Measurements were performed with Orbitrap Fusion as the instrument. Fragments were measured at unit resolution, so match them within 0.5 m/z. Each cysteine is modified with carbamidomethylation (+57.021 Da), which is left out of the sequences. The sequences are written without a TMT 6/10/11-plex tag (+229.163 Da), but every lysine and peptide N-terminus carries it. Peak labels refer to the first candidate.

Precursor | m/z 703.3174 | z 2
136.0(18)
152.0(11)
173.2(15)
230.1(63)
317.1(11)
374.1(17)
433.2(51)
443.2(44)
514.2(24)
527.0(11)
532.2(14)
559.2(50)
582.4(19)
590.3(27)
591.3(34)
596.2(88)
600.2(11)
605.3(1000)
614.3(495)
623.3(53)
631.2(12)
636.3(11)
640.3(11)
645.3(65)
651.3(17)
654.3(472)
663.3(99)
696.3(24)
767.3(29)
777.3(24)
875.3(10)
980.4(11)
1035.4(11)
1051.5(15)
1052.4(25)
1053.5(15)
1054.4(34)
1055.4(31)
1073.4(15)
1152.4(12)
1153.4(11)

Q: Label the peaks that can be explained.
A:
443.2: b3-H3PO4
514.2: b4-H3PO4
559.2: y4-H3PO4
651.3: b5-H3PO4
654.3: prec-H3PO4^2
696.3: y5-H3PO4
767.3: y6-H3PO4
777.3: y5-NH3
875.3: b7-H3PO4

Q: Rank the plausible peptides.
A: SGS(ph)AHGS(ph)GK 0.98